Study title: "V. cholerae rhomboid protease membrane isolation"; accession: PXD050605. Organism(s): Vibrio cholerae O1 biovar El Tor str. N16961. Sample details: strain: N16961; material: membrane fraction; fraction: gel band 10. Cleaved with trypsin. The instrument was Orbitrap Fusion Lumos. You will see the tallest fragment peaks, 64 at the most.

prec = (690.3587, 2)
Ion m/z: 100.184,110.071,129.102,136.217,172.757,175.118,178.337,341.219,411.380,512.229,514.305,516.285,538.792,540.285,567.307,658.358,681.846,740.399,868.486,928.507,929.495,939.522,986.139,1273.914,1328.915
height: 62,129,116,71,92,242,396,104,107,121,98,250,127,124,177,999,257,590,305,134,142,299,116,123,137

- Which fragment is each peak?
  H immonium = 110.071, y1 = 175.118, b5 = 512.229, y4 = 514.305, y9^2+ = 538.792, y10^2+ = 567.307, prec-CH4SO^2+ = 658.358, prec-NH3^2+ = 681.846, y6 = 740.399, y7 = 868.486, y8 = 939.522

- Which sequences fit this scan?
  VM[+15.9949]GHAKPELPER
Posterior probability: 0.99

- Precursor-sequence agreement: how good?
  The calculated m/z equals 690.3586; accordingly, the error equals +0.1 ppm.